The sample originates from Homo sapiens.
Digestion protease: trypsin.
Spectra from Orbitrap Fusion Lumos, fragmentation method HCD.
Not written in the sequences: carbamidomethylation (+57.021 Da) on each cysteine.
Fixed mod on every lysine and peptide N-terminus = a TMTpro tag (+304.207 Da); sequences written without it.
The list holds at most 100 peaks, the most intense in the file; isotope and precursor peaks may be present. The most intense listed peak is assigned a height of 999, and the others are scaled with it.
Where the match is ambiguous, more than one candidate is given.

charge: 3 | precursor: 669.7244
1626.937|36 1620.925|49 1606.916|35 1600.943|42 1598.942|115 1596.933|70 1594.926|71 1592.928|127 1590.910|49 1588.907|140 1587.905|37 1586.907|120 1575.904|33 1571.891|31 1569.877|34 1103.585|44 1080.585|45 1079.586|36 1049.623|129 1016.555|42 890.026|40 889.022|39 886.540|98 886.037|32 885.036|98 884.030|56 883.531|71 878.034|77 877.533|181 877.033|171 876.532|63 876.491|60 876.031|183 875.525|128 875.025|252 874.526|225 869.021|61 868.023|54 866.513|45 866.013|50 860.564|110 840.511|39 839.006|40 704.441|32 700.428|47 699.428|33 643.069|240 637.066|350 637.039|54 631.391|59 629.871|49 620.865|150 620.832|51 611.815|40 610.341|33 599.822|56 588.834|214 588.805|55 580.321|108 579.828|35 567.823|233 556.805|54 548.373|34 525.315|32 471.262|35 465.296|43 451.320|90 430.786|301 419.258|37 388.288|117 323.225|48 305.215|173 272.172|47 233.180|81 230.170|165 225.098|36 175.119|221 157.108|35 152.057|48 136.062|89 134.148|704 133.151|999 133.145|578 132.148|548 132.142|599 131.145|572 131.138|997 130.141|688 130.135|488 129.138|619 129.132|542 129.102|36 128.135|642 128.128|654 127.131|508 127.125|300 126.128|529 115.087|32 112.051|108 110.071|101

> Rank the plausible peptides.
NKES[Phospho]PGVKR
P(correct): 0.99

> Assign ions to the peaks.
126.128 → tag reporter
127.125 → tag reporter
127.131 → tag reporter
128.128 → tag reporter
128.135 → tag reporter
129.132 → tag reporter
129.138 → tag reporter
130.135 → tag reporter
130.141 → tag reporter
131.138 → tag reporter
131.145 → tag reporter
132.142 → tag reporter
132.148 → tag reporter
133.145 → tag reporter
133.151 → tag reporter
134.148 → tag reporter
157.108 → y1-18
175.119 → y1
305.215 → whole tag
419.258 → b1
430.786 → y5^2+
465.296 → y6-98^2+
525.315 → b4-98^2+
637.066 → precursor-98^3+
860.564 → y5
1049.623 → b4-98
1571.891 → y8-17
1588.907 → y8